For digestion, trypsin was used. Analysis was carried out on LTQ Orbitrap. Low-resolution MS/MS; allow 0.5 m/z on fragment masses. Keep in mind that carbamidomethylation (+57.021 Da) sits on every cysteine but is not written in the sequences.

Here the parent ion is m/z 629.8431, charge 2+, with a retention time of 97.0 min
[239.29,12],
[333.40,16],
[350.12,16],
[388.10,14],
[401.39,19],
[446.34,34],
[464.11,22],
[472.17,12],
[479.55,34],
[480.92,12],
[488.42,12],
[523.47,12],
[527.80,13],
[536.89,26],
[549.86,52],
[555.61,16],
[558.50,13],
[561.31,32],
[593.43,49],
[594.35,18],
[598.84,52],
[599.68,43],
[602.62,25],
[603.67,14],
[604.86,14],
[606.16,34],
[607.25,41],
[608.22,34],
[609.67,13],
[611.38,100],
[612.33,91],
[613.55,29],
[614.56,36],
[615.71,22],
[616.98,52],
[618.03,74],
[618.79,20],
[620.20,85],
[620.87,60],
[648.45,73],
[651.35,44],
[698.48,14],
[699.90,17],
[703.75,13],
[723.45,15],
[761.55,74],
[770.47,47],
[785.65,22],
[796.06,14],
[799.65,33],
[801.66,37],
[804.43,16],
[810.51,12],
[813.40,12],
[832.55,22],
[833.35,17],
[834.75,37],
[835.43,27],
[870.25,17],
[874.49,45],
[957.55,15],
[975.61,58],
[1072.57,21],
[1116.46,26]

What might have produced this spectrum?
1. WPTLLSDLASR - 99%

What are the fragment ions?
611.38: b5 | 761.55: y7 | 648.45: y6 | 620.87: p-H2O++ | 975.61: y9 | 593.43: b5-H2O | 874.49: y8 | 446.34: y4 | 561.31: y5 | 536.89: y10++ | 1072.57: y10 | 594.35: b5-H2O M+1 | 957.55: y9-H2O | 698.48: b6 | 488.42: y9++ | 813.40: b7

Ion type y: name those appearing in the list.
y4, y5, y6, y7, y8, y9 and y10.